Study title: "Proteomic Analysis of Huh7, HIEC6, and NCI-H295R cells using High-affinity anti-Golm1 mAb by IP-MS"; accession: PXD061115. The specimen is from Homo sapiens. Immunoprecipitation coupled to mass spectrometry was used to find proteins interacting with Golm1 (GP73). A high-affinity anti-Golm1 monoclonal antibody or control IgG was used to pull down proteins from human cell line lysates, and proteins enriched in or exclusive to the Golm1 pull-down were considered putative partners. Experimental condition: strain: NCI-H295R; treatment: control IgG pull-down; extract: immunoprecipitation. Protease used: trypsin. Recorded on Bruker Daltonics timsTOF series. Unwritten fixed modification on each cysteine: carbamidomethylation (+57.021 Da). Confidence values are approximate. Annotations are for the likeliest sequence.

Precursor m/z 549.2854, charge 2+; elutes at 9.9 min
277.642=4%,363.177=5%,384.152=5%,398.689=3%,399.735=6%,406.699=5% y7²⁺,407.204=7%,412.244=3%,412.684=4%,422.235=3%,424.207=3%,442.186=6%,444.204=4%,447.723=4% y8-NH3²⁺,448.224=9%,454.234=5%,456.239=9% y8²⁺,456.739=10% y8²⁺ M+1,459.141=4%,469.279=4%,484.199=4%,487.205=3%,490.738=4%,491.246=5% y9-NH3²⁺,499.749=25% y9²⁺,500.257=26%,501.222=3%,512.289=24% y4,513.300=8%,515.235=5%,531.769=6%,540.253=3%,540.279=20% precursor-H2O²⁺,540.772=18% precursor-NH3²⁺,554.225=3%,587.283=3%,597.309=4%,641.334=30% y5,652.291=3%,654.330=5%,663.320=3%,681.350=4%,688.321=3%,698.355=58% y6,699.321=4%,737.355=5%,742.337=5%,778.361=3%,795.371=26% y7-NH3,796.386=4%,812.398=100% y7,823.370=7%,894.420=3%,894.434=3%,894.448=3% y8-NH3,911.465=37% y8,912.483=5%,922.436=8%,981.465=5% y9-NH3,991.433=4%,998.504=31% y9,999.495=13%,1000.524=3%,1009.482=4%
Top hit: VSVNGETVHR [secure]
Chemical formula: C45H76N16O16; Theoretical neutral mass: 1096.5625 Da; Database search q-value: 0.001; From protein: LIM and calponin homology domains-containing protein 1 (LIMCH1, Q9UPQ0); Organism: Homo sapiens; Precursor neutral mass: 1096.556 Da; Stretches of unproven order: T7-R10